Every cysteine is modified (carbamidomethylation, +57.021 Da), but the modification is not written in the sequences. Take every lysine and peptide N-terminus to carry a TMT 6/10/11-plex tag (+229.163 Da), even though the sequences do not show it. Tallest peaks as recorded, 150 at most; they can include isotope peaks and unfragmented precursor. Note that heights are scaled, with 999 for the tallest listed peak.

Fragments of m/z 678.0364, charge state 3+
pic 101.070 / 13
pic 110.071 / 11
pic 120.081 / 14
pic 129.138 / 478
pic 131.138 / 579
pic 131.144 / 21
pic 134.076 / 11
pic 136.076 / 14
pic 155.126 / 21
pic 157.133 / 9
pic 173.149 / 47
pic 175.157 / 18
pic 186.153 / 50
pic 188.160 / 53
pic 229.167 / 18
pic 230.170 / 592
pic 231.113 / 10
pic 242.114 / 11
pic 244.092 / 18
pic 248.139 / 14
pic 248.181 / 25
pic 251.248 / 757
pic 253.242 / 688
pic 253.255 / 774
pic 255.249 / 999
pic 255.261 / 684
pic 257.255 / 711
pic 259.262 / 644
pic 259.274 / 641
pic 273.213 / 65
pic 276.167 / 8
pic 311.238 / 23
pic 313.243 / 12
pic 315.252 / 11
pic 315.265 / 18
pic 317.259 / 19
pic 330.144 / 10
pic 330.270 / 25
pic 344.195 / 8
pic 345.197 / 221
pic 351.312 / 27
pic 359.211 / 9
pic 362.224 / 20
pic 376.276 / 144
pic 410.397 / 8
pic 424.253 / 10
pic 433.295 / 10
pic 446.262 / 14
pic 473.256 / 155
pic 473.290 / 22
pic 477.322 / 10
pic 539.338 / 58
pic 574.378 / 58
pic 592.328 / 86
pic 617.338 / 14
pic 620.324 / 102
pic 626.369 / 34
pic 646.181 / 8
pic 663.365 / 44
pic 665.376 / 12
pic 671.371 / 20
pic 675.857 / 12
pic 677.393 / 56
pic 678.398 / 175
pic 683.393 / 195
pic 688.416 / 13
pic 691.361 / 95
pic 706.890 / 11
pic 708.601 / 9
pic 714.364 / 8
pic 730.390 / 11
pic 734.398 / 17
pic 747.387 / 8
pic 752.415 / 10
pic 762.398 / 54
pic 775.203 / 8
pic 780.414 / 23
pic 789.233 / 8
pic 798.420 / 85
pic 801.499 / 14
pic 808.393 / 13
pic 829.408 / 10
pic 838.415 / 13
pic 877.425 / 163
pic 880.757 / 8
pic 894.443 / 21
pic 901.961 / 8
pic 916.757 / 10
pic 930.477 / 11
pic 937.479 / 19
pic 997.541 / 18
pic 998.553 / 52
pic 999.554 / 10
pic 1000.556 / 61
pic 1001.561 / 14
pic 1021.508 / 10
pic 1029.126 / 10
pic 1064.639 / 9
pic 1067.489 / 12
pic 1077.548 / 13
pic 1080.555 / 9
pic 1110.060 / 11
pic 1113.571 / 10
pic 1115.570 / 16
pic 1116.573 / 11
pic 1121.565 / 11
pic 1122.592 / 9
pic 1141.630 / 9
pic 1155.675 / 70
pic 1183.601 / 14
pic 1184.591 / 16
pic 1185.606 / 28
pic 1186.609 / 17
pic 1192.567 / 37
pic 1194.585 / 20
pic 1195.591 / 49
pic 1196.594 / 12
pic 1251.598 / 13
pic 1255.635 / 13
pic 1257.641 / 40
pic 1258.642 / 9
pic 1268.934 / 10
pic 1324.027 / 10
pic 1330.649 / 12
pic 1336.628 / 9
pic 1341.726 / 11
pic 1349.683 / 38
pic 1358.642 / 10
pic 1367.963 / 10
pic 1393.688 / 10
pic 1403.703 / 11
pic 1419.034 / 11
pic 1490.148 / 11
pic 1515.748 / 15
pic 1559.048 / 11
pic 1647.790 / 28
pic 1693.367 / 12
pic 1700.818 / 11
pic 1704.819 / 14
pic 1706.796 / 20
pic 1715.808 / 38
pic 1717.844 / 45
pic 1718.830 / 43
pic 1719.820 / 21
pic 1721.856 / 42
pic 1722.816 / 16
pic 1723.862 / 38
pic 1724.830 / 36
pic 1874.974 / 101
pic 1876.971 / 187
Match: DQFAADKDGSYK (prob. 99%)
Molecular formula: C82[13C]12H145N18[15N]3O28 | Precursor error: -0.4 ppm | Share of listed intensity explained: 28% | Bond coverage: 11 of 11 | Order not shown by the fragments: none
Labelled peaks:
101.070 → imm. Q
120.081 → imm. F
129.138 → tag reporter
131.138 → tag reporter
131.144 → tag reporter
136.076 → imm. Y
230.170 → cleaved tag
345.197 → b1
376.276 → y1
473.256 → b2
539.338 → y2
592.328 → a3
620.324 → b3
626.369 → y3
663.365 → a4
665.376 → y4-H2O
671.371 → y8^2
683.393 → y4
691.361 → b4
706.890 → y9^2
734.398 → a5
747.387 → b10^2
762.398 → b5
798.420 → y5
877.425 → b6
1155.675 → y6
1341.726 → y8

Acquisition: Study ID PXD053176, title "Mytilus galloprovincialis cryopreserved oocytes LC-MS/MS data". The sample analysed here came from Mytilus galloprovincialis. Digestion of the proteins employed trypsin. Analysis was carried out on LTQ Orbitrap Elite.